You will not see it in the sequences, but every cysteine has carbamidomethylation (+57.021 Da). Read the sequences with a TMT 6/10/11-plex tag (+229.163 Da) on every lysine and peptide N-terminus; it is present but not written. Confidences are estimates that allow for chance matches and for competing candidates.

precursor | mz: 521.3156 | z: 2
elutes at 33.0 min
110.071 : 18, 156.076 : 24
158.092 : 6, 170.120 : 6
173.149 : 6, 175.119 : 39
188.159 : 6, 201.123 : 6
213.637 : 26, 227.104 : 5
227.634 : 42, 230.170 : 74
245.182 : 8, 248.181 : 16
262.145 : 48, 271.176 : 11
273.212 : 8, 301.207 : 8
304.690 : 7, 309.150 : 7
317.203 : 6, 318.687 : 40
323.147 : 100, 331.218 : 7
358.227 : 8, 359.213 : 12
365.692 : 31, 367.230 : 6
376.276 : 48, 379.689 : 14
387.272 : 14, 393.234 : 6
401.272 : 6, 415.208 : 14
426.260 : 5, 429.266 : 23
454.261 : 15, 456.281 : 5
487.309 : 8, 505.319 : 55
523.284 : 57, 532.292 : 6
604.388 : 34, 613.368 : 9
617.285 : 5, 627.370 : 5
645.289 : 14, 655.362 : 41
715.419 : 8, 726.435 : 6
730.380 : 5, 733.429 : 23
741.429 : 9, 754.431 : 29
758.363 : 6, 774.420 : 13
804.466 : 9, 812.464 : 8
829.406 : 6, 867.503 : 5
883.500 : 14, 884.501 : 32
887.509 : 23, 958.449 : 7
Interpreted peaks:
158.09	y1-NH3
175.12	y1
230.17	cleaved tag
271.18	y2-NH3
273.21	a1
301.21	b1
358.23	b2
387.27	y3
401.27	a3
429.27	b3
613.37	y5
627.37	a5
655.36	b5
726.44	a6
741.43	y7
754.43	b6
Ranked matches:
1) AGAPEVIR (prob. 0.95)
Formula: C43[13C]4H81N12[15N]O13 | Theoretical neutral mass: 1040.6181 Da | Error: -1.4 ppm | Share of listed intensity explained: 25% | Bonds covered: 6 of 7 | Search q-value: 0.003 | From protein: Peroxisome biogenesis factor 10 (Pex10, B1AUE5) | Measured neutral mass: 1040.617 Da | Residues the ladder does not order: P4-E5

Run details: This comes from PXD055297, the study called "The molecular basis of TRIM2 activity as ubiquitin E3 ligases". The study covers Homo sapiens and Mus musculus. The study identifies ubiquitination substrates of the E3 ligase TRIM2 with ubiquitin-specific proximity labelling and TMT proteomics in transfected HEK293-T cells, maps TMEM106B ubiquitination sites and interactors, and profiles the full proteome of wild type versus TRIM2/TRIM3 double knockout mouse stem cell-derived neurons. The protease used was trypsin. The method of fragmentation was HCD.